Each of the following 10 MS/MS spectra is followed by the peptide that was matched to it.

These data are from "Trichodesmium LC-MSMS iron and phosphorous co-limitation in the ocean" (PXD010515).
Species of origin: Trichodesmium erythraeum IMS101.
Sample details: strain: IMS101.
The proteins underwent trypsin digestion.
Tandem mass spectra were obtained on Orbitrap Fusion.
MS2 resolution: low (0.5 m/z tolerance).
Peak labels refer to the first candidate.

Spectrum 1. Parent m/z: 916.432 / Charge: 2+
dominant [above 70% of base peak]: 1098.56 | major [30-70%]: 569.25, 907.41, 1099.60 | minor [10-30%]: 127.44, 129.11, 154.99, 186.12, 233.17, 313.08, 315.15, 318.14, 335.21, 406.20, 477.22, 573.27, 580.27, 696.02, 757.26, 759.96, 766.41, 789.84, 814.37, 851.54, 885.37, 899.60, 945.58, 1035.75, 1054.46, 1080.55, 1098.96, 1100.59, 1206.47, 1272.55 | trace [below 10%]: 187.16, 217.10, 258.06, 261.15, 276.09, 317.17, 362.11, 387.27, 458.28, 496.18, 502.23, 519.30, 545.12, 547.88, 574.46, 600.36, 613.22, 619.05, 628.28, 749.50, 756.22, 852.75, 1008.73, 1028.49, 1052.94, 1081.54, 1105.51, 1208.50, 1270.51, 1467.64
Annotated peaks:
335.21 → y3
406.20 → y4
569.25 → y5
1054.46 → y9
1270.51 → y11
154.99 → b2
129.11 → y1-18
317.17 → y3-18
318.14 → y3-17
Peptide candidates:
1. GPFPYTDM(+15.99)PQIYASTK (90%)
Source protein: Glycosyl transferase, family 2 (Tery_1492, Q115P5)
Residues whose order the peaks leave open: G1-P2, F3-Y5, T6-D7, M8-I11, S14-K16

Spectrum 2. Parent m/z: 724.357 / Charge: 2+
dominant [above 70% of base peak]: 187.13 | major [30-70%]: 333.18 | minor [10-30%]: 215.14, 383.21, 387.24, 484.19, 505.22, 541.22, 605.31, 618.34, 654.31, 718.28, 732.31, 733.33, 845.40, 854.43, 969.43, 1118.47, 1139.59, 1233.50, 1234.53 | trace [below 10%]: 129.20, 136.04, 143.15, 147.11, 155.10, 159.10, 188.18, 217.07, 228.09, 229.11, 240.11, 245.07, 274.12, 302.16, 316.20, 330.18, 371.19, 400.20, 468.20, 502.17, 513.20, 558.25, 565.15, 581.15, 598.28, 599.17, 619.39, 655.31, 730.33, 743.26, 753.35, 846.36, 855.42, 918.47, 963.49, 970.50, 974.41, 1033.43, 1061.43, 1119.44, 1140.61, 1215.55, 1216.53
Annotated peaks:
147.11 → y1
333.18 → y2
505.22 → y4
618.34 → y5
732.31 → y6
845.40 → y7
974.41 → y8
1061.43 → y9
1118.47 → y10
1233.50 → y11
215.14 → b2
330.18 → b3
387.24 → b4
316.20 → y2-17
1215.55 → y11-18
187.13 → a2
302.16 → a3
159.10 → immonium W
619.39 → y5+i
846.36 → y7+i
1119.44 → y10+i
1234.53 → y11+i
Peptide candidates:
1. TLDGSELNLGDWK (99%)
Source protein: LamG-like jellyroll fold domain-containing protein (Tery_2255, Q112U0)
Residues whose order the peaks leave open: T1-L2, G10-D11

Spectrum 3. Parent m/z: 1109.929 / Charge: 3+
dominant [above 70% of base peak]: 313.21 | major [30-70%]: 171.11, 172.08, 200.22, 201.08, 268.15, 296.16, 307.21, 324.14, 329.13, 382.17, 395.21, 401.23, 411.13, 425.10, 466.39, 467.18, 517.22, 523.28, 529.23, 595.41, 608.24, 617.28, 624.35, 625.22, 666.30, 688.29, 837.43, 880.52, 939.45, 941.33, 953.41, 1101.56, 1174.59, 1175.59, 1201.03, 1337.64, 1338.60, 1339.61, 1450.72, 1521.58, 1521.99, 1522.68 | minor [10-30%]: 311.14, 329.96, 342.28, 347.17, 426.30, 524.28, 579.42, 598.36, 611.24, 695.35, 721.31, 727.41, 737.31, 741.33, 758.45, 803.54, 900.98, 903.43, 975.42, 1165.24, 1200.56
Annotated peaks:
803.54 → y7
975.42 → y9
1174.59 → y11
1337.64 → y12
1450.72 → y13
903.43 → y17^2
1200.56 → y23^2
313.21 → b3
1339.61 → b13
296.16 → b3-17
382.17 → b4-18
624.35 → b6-18
200.22 → b2 or y2-18
939.45 → b19^2 or y27^3
1175.59 → y11+i
1338.60 → y12+i
Peptide candidates:
1. QAISIESEAAEPLLAIAVALYAQGDKEQSLAK (90%)
Source protein: Tetratricopeptide TPR_2 (Tery_5036, Q10UX7)
Residues whose order the peaks leave open: Q1-I3, S4-A9, A10-L13, L14-A15, I16-A19, A22-Q23, G24-D25, K26-K32

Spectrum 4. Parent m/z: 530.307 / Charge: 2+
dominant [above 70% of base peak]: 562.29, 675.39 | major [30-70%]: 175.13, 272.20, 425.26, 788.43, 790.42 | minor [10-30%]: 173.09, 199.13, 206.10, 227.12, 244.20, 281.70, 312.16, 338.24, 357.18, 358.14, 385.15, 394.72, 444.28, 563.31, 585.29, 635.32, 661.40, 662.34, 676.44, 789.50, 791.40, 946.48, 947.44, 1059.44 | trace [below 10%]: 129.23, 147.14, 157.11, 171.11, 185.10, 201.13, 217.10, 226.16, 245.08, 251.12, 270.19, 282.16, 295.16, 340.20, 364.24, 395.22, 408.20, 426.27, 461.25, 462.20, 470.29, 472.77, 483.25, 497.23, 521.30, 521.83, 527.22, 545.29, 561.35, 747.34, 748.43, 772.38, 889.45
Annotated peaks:
147.14 → y1
461.25 → y4
661.40 → y6
790.42 → y7
889.45 → y8
946.48 → y9
171.11 → b2
270.19 → b3
129.23 → y1-18
444.28 → y4-17
772.38 → y7-18
521.30 → p-18^2
662.34 → y6+i
791.40 → y7+i
947.44 → y9+i
Peptide candidates:
1. LGVESINTVK (90%)
Source protein: Uncharacterized protein (Tery_0213, Q119X2)
Residues whose order the peaks leave open: S5-I6, N7-V9

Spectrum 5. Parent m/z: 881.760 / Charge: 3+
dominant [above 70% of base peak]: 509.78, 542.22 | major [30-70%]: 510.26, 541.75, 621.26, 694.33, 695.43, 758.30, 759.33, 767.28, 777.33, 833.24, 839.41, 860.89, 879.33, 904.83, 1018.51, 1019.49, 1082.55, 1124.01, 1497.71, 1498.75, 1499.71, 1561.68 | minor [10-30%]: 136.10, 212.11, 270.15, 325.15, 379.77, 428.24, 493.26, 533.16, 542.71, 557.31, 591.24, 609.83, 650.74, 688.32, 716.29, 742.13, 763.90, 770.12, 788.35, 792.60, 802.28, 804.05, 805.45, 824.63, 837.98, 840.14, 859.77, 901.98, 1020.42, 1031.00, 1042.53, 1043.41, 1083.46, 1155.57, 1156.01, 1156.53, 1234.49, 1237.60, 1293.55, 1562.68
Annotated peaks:
621.26 → y5
758.30 → y6
379.77 → y6^2
1082.55 → y9
541.75 → y9^2
270.15 → b3
1042.53 → b10
650.74 → b12^2
1561.68 → b14
839.41 → b8-17
428.24 → a5
493.26 → b9^2 or y8^2
1083.46 → y9+i
1562.68 → b14+i
Peptide candidates:
1. LGVSVM(+15.99)RPEGQEFDPNLHEAVM(+15.99)R (90%)
Source protein: Protein GrpE (grpE, Q114R5)
Residues whose order the peaks leave open: L1-V3, S4-G10, Q11-E12, F13-D14, P15-L17, E19-R23

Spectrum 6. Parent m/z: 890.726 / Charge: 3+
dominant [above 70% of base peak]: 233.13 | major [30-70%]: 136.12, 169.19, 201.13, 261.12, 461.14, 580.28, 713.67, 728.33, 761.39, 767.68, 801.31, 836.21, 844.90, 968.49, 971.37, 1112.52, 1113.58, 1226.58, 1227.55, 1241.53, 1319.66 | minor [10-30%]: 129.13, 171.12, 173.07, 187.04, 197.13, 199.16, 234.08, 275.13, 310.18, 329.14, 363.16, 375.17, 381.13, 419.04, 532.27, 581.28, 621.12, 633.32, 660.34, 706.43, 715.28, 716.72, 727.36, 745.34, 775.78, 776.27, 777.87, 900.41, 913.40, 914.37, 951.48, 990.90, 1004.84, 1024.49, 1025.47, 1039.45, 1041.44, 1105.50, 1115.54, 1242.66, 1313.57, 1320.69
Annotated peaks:
310.18 → y2
381.13 → y3
580.28 → y5
727.36 → y6
913.40 → y7
1041.44 → y8
1112.52 → y9
1226.58 → y10
775.78 → y12^2
1004.84 → y16^2
261.12 → b2
375.17 → b3
776.27 → b7
129.13 → y1-18
363.16 → y3-18
1024.49 → y8-17
233.13 → a2
136.12 → immonium Y
1113.58 → y9+i
1227.55 → y10+i
Peptide candidates:
1. M(+15.99)LNSEANSEEHWNAQWFAQAYK (99%)
Source protein: Glycoside hydrolase, family 57 (Tery_2345, Q112K9)
Residues whose order the peaks leave open: M1-L2, S4-A6, S8-E10, H11-W12, A18-Q19, Y21-K22

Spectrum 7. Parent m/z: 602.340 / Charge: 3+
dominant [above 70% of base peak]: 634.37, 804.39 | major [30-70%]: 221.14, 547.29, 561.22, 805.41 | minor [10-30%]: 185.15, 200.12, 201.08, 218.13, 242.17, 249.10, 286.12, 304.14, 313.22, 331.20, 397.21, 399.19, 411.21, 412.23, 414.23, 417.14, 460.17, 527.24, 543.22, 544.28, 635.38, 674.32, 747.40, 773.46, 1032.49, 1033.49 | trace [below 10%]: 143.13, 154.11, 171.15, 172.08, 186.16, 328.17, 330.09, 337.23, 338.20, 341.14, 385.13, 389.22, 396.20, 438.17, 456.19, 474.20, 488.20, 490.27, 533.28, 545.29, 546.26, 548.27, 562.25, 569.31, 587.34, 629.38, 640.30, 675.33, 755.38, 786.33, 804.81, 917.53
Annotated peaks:
218.13 → y2
331.20 → y3
460.17 → y4
547.29 → y5
634.37 → y6
747.40 → y7
804.39 → y8
917.53 → y9
1032.49 → y10
249.10 → b2
490.27 → b4
561.22 → b5
674.32 → b6
773.46 → b7
200.12 → y2-18
201.08 → y2-17
313.22 → y3-18
543.22 → b5-18
755.38 → b7-18
221.14 → a2
533.28 → a5
548.27 → y5+i
562.25 → b5+i
635.38 → y6+i
675.33 → b6+i
1033.49 → y10+i
Peptide candidates:
1. TFIQALVDLGLSSEIAK (99%)
Source protein: NAD(P)H-quinone oxidoreductase subunit 1 (ndhA, Q115G5)
Residues whose order the peaks leave open: T1-F2, I3-Q4, A16-K17

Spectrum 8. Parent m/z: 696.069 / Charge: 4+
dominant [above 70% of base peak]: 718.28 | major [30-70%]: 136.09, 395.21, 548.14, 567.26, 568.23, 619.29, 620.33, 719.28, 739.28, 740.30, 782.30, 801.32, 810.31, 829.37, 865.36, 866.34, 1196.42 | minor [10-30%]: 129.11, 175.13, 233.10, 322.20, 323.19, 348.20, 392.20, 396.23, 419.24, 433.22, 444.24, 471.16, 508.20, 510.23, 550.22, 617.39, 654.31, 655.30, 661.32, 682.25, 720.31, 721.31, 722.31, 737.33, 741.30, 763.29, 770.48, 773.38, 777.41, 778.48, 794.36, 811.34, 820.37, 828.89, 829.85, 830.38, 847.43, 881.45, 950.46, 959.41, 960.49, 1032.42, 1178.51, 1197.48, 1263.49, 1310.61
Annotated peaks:
175.13 → y1
395.21 → y3
510.23 → y4
567.26 → y5
682.25 → y6
739.28 → y7
810.31 → y8
1196.42 → y12
829.37 → y16^2
959.41 → y18^2
1032.42 → y19^2
419.24 → b3
548.14 → b4
661.32 → b5
718.28 → b6
865.36 → b7
433.22 → b7^2
737.33 → b12^2
550.22 → y5-17
721.31 → y7-18
1178.51 → y12-18
129.11 → a1
136.09 → immonium Y
740.30 → y7+i
811.34 → y8+i
1197.48 → y12+i
Peptide candidates:
1. RM(+15.99)DELGM(+15.99)PYPLHLGVTEAGDGDYGR (99%)
Source protein: 4-hydroxy-3-methylbut-2-en-1-yl diphosphate synthase (ferredoxin) (ispG, Q10W70)
Residues whose order the peaks leave open: R1-D3, P8-Y9, P10-H12, G14-E17, Y23-G24

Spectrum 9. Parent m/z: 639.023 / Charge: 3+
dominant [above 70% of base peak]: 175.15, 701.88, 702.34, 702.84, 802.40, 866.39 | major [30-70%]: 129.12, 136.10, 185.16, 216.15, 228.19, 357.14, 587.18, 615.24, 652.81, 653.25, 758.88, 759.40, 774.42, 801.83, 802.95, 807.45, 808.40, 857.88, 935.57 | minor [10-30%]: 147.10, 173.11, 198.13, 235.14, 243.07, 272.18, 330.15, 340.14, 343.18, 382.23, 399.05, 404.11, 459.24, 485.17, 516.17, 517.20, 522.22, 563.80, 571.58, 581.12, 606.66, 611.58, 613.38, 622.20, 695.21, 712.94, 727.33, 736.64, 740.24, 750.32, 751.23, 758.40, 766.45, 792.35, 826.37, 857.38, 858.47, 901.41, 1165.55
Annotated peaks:
175.15 → y1
727.33 → y5
652.81 → y10^2
701.88 → y11^2
758.88 → y12^2
802.40 → y13^2
866.39 → y14^2
185.16 → b2
343.18 → y2-18
382.23 → b4-18
136.10 → immonium Y
Peptide candidates:
1. ALQSIVSTYQPLRPWR (90%)
Source protein: Peptidase C14, caspase catalytic subunit p20 (Tery_2760, Q110Y1)
Residues whose order the peaks leave open: A1-L2, S7-P11, L12-W15

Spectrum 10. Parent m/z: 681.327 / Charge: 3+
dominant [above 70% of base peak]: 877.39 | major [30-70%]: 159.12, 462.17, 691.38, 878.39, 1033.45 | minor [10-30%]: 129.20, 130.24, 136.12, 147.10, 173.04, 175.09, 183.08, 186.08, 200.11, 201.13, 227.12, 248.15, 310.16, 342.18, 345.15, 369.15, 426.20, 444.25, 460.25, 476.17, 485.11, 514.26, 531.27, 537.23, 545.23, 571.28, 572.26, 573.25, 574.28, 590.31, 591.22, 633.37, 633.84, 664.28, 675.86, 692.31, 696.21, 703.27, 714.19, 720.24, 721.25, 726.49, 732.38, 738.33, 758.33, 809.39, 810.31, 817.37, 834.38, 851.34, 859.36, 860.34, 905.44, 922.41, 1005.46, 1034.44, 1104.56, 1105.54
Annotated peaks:
147.10 → y1
248.15 → y2
462.17 → y4
590.31 → y5
691.38 → y6
877.39 → y7
1033.45 → y9
1104.56 → y10
186.08 → b2
444.25 → y4-18
572.26 → y5-18
573.25 → y5-17
369.15 → b4-18
136.12 → immonium Y
159.12 → immonium W
692.31 → y6+i
878.39 → y7+i
1034.44 → y9+i
1105.54 → y10+i
Peptide candidates:
1. ANNSM(+15.99)YGLAAGVWTQDVTK (99%)
Source protein: Aldehyde dehydrogenase (Acceptor) (Tery_2599, Q111M9)
Residues whose order the peaks leave open: A1-N2, N3-A9, G11-V12, D16-V17